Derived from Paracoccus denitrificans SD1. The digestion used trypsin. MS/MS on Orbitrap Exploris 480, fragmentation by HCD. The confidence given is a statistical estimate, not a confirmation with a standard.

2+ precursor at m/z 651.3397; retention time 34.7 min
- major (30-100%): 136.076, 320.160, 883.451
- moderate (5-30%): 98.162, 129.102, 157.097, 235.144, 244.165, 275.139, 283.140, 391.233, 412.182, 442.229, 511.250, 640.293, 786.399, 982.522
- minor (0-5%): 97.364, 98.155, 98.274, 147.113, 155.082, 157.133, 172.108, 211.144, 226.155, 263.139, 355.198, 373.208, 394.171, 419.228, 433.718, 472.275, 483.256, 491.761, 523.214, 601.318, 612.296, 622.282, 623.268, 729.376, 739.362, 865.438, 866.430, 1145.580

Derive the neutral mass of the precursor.
Applying (m/z − 1.00728) × 2 yields 1300.665 Da.

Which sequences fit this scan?
GVYVPGQEVEPK [0.99]

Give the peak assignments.
147.113 y1 +K; 244.165 y2 +P; 373.208 y3 +E; 472.275 y4 +V; 601.318 y5 +E; 729.376 y6 +Q; 786.399 y7 +G; 883.451 y8 +P; 442.229 y8++; 982.522 y9 +V; 491.761 y9++; 1145.580 y10 +Y; 157.097 b2 +GV; 320.160 b3 +Y; 419.228 b4 +V; 226.155 y2-H2O; 355.198 y3-H2O; 865.438 y8-H2O; 866.430 y8-NH3; 433.718 y8-NH3++; 129.102 a2; 391.233 a4; 155.082 PG internal; 235.144 VY-CO internal; 263.139 VY internal; 283.140 PGQ internal; 412.182 PGQE internal; 511.250 PGQEV internal; 640.293 PGQEVE internal; 136.076 imm(Y)

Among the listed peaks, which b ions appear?
b2, b3 and b4.